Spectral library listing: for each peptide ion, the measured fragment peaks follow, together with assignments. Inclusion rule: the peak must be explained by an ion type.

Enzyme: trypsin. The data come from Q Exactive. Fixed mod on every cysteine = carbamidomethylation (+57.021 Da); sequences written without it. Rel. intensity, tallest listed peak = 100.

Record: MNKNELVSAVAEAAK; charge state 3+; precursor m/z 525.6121
[129.103,19] y1-H2O
[130.087,4] y1-NH3
[131.082,15] internal SA-CO
[143.119,10] internal AV-CO
[147.113,11] y1
[159.077,16] internal SA
[159.113,3] internal VS-CO
[171.114,9] internal AV
[187.109,5] internal VS
[201.087,5] internal AE
[218.151,12] y2
[243.148,5] internal NK
[244.094,7] internal NE
[246.092,5] b2
[258.146,8] internal VSA
[272.125,11] internal AEA
[289.188,21] y3
[294.673,5] y6++
[309.140,5] b5++
[329.183,8] internal SAVA
[357.177,11] internal NEL
[365.683,11] b6++
[371.194,5] internal AVAE
[372.191,3] internal KNE
[374.186,3] b3
[400.222,6] y4-H2O
[401.220,10] y12+++
[418.232,15] y4
[471.260,3] y5-H2O
[485.276,7] internal KNEL
[488.229,5] b4
[489.269,53] y5
[588.338,50] y6
[600.247,5] b5-NH3
[617.274,28] b5
[659.375,30] y7
[713.331,12] b6-NH3
[728.399,4] y8-H2O
[730.358,34] b6
[746.408,100] y8
[829.427,4] b7
[845.477,21] y9
Reliability: 99%

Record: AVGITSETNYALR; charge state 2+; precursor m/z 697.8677
[143.119,63] a2
[171.077,3] internal TS-H2O
[171.114,33] b2
[175.120,8] y1
[189.088,12] internal TS
[217.083,18] internal SE
[228.135,45] b3
[254.151,3] internal GIT-H2O
[272.161,7] internal GIT
[288.205,3] y2
[313.224,26] a4
[341.219,5] b4
[359.242,5] y3
[442.267,3] b5
[518.763,2] y9-H2O++
[522.306,3] y4
[527.768,2] y9++
[603.813,4] y11-H2O++
[636.351,6] y5
[737.397,21] y6
[866.441,16] y7
[935.467,2] y8-H2O
[953.473,43] y8
[1037.501,3] y9-NH3
[1054.521,100] y9
[1167.611,3] y10
[1224.627,35] y11
Reliability: 99%

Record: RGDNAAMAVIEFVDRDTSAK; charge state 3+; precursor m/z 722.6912
[201.123,7] y2-NH3
[218.151,21] y2
[293.140,9] b6++
[301.116,15] internal DNA
[305.182,10] y3
[329.156,13] b3
[339.183,20] y6++
[358.663,18] b7++
[394.181,33] b8++
[406.231,36] y4
[443.714,19] b9++
[514.235,8] b5
[519.766,14] y9++
[584.284,13] y10++
[585.274,38] b6
[640.831,18] y11++
[677.358,10] y6
[716.316,40] b7
[716.691,13] p-H2O+++
[717.024,26] p-NH3+++
[759.355,7] a8
[787.352,100] b8
[792.387,17] y7
[858.426,13] a9
[880.924,59] b16++
[886.422,89] b9
[891.449,25] y8
[931.453,10] b17++
[965.961,9] b18-H2O++
[966.453,12] b18-NH3++
[974.964,29] b18++
[996.484,29] y19-H2O++
[999.509,18] b10
[1010.488,38] b19++
[1020.512,12] y9-H2O
[1021.487,8] y9-NH3
[1038.523,45] y9
[1128.550,19] b11
[1149.560,13] y10-H2O
[1150.557,15] y10-H2O isotope
[1167.572,55] y10
[1280.654,38] y11
[1379.722,7] y12
[1489.705,10] b14
[1490.707,10] b14 isotope
Reliability: 99%